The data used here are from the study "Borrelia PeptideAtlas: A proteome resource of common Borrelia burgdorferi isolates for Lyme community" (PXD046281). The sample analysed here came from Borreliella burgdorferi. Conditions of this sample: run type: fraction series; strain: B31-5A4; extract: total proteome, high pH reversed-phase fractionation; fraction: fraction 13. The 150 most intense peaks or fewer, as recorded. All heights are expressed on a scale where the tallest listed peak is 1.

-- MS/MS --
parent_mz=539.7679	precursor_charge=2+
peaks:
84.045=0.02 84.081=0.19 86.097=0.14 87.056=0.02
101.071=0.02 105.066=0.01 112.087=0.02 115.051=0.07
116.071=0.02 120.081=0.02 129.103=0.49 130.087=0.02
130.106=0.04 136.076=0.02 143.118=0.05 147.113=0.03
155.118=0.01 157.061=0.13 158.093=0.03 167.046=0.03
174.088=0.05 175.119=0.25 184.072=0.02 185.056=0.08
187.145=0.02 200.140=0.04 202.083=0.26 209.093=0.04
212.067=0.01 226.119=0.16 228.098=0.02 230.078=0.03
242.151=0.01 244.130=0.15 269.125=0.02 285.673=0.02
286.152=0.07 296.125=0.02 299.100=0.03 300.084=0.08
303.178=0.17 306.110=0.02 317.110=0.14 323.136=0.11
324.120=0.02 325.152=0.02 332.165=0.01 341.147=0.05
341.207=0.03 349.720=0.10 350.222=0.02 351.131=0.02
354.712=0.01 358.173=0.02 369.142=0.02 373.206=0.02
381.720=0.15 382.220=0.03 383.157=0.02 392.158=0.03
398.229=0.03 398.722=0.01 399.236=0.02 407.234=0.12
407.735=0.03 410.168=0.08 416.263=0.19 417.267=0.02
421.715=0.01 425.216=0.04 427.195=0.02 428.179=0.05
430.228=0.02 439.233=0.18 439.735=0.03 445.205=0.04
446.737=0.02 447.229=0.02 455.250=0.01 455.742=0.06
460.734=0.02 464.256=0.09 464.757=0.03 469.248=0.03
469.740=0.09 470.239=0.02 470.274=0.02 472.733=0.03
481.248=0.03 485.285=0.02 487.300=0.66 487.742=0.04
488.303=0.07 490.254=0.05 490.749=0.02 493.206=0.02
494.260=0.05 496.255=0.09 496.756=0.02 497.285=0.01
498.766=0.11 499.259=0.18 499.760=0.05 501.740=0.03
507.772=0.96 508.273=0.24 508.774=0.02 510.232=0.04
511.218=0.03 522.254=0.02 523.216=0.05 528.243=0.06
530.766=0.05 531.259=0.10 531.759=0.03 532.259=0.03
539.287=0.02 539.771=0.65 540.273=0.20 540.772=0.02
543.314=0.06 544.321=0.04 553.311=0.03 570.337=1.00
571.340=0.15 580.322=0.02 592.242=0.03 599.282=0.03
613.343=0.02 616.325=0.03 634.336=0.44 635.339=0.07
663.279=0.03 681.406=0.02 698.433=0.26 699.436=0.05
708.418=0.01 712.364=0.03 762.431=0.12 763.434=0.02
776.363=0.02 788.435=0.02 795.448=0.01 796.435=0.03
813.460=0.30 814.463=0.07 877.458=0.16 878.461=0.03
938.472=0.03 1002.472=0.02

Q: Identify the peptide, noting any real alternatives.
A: SNDKM[+15.9949]ALQR
Assignment confidence: 99%
Alternatives: nothing close

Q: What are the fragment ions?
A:
- y1 +R, 175.12
- y2 +Q, 303.18
- y3 +L, 416.26
- y4 +A, 487.30
- y5 +M[+15.9949], 634.34
- y6 +K, 762.43
- y6++, 381.72
- y7 +D, 877.46
- y7++, 439.23
- y8++ +N, 496.26
- b2 +SN, 202.08
- b3 +D, 317.11
- b4 +K, 445.21
- b5 +M[+15.9949], 592.24
- b6 +A, 663.28
- b7 +L, 776.36
- y1-NH3, 158.09
- y2-NH3, 286.15
- y4-NH3, 470.27
- y5-CH4SO, 570.34
- y6-CH4SO, 698.43
- y6-CH4SO++, 349.72
- y6-NH3++, 373.21
- y7-CH4SO, 813.46
- y7-CH4SO++, 407.23
- y7-H2O++, 430.23
- y8-CH4SO++, 464.26
- y8-NH3++, 487.74
- b2-H2O, 184.07
- b2-NH3, 185.06
- b3-H2O, 299.10
- b3-NH3, 300.08
- b4-H2O, 427.20
- b4-NH3, 428.18
- b5-CH4SO, 528.24
- b6-CH4SO, 599.28
- b6-H2O++, 323.14
- b7-CH4SO, 712.36
- a2, 174.09
- precursor-CH4SO++, 507.77
- precursor-H2O++, 530.77
- precursor-NH3++, 531.26
- precursor++, 539.77
- int(M[+15.9949]AL), 332.17
- int(NDK), 358.17
- imm(Q-NH3), 84.05
- imm(K-NH3), 84.08
- imm(L/I), 86.10
- imm(N), 87.06
- imm(Q), 101.07
- imm(R-NH3), 112.09
- y6-CH4SO++ isotope, 350.22
- y6++ isotope, 382.22
- y7-CH4SO++ isotope, 407.74
- y3 isotope, 417.27
- y7++ isotope, 439.74
- y8-CH4SO++ isotope, 464.76
- y4 isotope, 488.30
- y8++ isotope, 496.76
- precursor-CH4SO++ isotope, 508.27
- precursor-CH4SO++ 2nd isotope, 508.77
- precursor-NH3++ isotope, 531.76
- precursor-NH3++ 2nd isotope, 532.26
- precursor++ isotope, 540.27
- precursor++ 2nd isotope, 540.77
- y5-CH4SO isotope, 571.34
- y5 isotope, 635.34
- y6-CH4SO isotope, 699.44
- y6 isotope, 763.43
- y7-CH4SO isotope, 814.46
- y7 isotope, 878.46

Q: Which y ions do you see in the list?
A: y1, y2, y3, y4, y5, y6, y7 and y8.

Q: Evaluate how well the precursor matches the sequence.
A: Calc. m/z 539.7691, error -2.3 ppm.